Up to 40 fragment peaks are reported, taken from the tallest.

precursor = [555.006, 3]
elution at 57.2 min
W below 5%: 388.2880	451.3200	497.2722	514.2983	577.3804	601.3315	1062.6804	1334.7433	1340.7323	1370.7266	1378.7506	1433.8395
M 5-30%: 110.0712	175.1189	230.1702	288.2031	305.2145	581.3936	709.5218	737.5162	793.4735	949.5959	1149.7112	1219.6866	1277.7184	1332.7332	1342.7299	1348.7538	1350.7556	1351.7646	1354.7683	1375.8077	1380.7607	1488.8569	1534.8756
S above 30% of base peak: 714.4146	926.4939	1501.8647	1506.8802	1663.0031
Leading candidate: [TMTpro]-K[TMTpro]PDLSPELR
Reliability: 0.99
Modified residues: a TMTpro tag on the N-terminus and a TMTpro tag on K1
Elemental formula: C62[13C]14H129N15[15N]4O21
Share of listed intensity explained: 43%
Bonds covered: 6 of 8
Protein match: Alpha-1-acid glycoprotein (Orm1, P02764)
Position in protein: 148-156
Residues whose order the peaks leave open: P2-D3, P6-E7
Explained peaks: y1 (175.1189), y2 (288.2031), whole tag (305.2145), y4-NH3 (497.2722), y4 (514.2983), y5 (601.3315), a1 (709.5218), y6 (714.4146), b1 (737.5162), y8 (926.4939), b3 (949.5959), b4 (1062.6804), b5 (1149.7112), b7 (1375.8077), p (1663.0031)

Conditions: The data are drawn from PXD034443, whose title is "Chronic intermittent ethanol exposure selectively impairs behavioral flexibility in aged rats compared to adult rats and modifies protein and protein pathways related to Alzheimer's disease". The sample analysed here came from Rattus norvegicus. Sample conditions: material: hippocampus; time: young adult (8 weeks old at start); tmt mix: ethanol gavage and water gavage rats; fraction: 6. For digestion, trypsin was used. The instrument in this experiment was Q Exactive HF.